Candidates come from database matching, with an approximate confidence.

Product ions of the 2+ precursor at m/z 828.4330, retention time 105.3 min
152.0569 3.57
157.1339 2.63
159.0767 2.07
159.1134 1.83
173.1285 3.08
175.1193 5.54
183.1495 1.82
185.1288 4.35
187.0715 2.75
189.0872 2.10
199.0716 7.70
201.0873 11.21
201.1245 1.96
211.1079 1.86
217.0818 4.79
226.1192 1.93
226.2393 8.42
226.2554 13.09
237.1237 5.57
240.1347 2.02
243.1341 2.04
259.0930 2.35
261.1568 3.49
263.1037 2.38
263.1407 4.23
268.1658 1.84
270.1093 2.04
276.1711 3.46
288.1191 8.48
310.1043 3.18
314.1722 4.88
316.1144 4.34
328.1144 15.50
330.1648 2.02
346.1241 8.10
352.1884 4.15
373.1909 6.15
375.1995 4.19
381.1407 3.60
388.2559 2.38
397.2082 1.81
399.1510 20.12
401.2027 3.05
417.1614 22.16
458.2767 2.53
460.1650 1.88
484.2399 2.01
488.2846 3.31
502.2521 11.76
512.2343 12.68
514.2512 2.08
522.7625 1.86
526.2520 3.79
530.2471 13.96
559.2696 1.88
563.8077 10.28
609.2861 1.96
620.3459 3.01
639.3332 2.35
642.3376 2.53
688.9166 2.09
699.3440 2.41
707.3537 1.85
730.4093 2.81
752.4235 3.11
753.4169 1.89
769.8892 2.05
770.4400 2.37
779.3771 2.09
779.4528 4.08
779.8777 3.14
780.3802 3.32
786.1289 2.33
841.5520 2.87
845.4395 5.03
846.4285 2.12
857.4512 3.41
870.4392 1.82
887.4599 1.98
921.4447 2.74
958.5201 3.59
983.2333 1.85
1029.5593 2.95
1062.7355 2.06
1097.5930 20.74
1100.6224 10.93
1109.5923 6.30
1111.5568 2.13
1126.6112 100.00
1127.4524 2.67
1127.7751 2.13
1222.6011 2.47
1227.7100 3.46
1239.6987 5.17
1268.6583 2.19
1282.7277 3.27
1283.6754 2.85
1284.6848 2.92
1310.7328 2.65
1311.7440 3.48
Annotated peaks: int(AL-CO) (157.1339), int(AL) (185.1288), a2 (189.0872), b2-H2O (199.0716), int(EA) (201.0873), b2 (217.0818), int(EL) (243.1341), y2 (261.1568), int(SEA-H2O) (270.1093), int(SEA) (288.1191), int(EAL) (314.1722), b3-H2O (328.1144), b3 (346.1241), y3 (375.1995), int(PALD) (397.2082), b4-H2O (399.1510), int(SEAL) (401.2027), b4 (417.1614), y4 (488.2846), a5 (502.2521), b5-H2O (512.2343), int(PALDE) (526.2520), b5 (530.2471), y10++ (563.8077), b6-H2O (609.2861), y11++ (620.3459), int(PALDEL) (639.3332), y6 (730.4093), y7 (845.4395), y8 (958.5201), y9 (1029.5593), y10-NH3 (1109.5923), y10 (1126.6112), y11 (1239.6987), y12 (1310.7328), y12 13C (1311.7440)
Candidate peptides:
* ESEALPALDELLNNK | 0.99
Theoretical neutral mass: 1654.8414 Da; Mass error: +6.1 ppm; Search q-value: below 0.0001; Protein match: Probable caffeoyl-CoA O-methyltransferase At4g26220 (At4g26220, Q9C5D7); Taxon: Arabidopsis thaliana; Neutral mass: 1654.851 Da; Residues the ladder does not order: E1-S2, E10-L11, N14-K15

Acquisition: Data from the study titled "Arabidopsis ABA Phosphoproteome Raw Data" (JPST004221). Organism: Arabidopsis thaliana. Conditions of this sample: strain: Col-0; genotype: wild type; material: root; treatment: abscisic acid (ABA); dose: 50 µM; time: 0 min; extract: phosphopeptide enrichment (HAMMOC). The protease used was trypsin. Note that the data were acquired on Q Exactive with HCD fragmentation.